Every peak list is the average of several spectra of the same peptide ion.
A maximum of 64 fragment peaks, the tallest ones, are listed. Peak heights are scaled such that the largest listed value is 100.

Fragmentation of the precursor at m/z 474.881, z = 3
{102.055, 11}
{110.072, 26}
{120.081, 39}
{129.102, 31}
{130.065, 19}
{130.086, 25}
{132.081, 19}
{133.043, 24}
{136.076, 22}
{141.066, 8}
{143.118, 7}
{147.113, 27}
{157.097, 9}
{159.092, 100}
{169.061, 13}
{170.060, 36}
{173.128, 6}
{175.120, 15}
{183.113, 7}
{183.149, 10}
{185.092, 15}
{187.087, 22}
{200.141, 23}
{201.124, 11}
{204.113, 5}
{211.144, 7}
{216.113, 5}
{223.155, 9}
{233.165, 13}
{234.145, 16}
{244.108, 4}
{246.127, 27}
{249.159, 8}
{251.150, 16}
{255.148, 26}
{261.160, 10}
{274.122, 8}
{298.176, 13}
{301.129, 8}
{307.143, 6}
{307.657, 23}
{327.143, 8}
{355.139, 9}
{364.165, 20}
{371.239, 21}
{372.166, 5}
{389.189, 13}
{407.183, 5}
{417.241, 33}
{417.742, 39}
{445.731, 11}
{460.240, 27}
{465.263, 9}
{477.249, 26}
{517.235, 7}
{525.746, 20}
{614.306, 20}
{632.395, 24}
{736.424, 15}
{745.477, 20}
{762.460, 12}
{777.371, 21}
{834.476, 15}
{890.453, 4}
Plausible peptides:
* EGWC(cam)LYHLGC(cam)K 99%
Formula: C63H91N17O17S2 | Protein: Hydrogenase-2 small chain (hybO, P69741) | Order not fixed by the main ion series: E1-W3
Explained peaks:
imm(W): 159.092
y1-H2O: 129.102
y1: 147.113
imm(H): 110.072
y4: 477.249
y1-NH3: 130.086
imm(C(cam)): 133.043
y5²⁺: 307.657
imm(Y): 136.076
y6: 777.371
y5: 614.306
y8²⁺: 525.746
y3: 364.165
y6²⁺: 389.189
b2-H2O: 169.061
y7²⁺: 445.731
a1: 102.055
b3-H2O: 355.139
y8-NH3²⁺: 517.235
y2: 307.143
y7: 890.453

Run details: The sample under study is from Escherichia coli. Fragmented using HCD.